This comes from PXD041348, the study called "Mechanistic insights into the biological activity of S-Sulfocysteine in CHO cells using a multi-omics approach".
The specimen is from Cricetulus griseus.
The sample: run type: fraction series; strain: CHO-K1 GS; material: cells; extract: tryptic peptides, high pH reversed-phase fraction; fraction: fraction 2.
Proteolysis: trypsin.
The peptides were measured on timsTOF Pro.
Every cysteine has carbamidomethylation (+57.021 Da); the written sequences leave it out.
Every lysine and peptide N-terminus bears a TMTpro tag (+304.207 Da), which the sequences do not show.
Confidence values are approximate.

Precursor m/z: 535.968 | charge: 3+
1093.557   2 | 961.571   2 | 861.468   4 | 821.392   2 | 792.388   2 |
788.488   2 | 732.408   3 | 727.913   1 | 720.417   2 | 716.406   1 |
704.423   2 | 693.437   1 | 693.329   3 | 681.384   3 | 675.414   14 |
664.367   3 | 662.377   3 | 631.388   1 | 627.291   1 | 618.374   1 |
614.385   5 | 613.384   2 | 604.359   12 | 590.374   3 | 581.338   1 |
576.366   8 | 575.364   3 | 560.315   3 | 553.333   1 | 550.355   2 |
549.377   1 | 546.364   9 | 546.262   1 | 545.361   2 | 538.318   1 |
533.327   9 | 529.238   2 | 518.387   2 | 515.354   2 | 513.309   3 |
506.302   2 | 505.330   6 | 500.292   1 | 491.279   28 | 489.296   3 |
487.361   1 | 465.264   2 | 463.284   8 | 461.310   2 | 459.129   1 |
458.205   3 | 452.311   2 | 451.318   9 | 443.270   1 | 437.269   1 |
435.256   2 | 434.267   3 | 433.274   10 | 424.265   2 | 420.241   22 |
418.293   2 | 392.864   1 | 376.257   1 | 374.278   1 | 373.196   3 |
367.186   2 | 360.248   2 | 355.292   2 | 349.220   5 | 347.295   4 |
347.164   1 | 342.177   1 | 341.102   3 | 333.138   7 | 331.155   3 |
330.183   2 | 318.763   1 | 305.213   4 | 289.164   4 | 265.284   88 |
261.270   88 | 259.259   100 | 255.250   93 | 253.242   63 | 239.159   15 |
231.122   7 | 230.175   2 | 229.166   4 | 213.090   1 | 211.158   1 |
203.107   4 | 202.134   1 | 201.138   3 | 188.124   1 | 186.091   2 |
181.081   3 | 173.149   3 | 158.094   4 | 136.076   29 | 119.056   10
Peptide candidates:
- DALQEMYK [near certain, 99%]
Chemical formula: C59[13C]14H118N12[15N]4O21S; Backbone bonds with an ion: 7 of 7; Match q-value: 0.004; Protein match: 1-acyl-sn-glycerol-3-phosphate acyltransferase gamma (Agpat3, G3H8X2); Residues: 282-289; Protein's organism: Cricetulus griseus; Precursor neutral mass: 1604.882 Da
What each peak is:
y1 451.318
y2 614.385
b1 420.241
b2 491.279
b3 604.359
b4 732.408
b5 861.468
a2 463.284
a3 576.366
a4 704.423
immonium Y 136.076
cleaved tag 305.213